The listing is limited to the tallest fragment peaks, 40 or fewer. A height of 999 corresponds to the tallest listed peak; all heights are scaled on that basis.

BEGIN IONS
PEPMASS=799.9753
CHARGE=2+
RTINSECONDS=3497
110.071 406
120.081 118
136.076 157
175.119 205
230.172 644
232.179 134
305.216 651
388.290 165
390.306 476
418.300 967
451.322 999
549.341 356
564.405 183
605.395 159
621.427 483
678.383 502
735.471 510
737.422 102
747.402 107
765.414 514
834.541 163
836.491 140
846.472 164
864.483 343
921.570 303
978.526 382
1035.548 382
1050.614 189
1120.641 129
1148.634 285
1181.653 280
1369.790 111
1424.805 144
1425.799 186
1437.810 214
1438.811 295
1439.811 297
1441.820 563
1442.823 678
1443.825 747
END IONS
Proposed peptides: {"(+304.21)-IMESVNGLK(+304.21)": 0.99}
Modifications: a TMTpro tag on the N-terminus and a TMTpro tag on K9
Chemical formula: C58[13C]14H125N13[15N]4O20S
Monoisotopic mass: 1597.9359 Da
Precursor error: +0.1 ppm
Explained intensity: 62%
Backbone bonds with an ion: 8 of 8
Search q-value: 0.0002
Protein match: Superkiller complex protein 2 (SKIC2, Q15477)
Taxon: Homo sapiens
Observed mass: 1597.936 Da
Order not fixed by the main ion series: none
Fragment ions: 451.322 y1, 564.405 y2, 621.427 y3, 735.471 y4, 834.541 y5, 921.570 y6, 1050.614 y7, 1181.653 y8, 418.300 b1, 549.341 b2, 678.383 b3, 765.414 b4, 864.483 b5, 978.526 b6, 1035.548 b7, 1148.634 b8, 747.402 b4-H2O, 846.472 b5-H2O, 390.306 a1, 737.422 a4, 836.491 a5, 1120.641 a8, 305.216 cleaved tag

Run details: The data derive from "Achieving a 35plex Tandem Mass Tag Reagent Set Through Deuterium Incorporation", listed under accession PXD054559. Sample: Homo sapiens. Experimental condition: material: cells. The proteins were cleaved with trypsin. Which fragmentation method? HCD.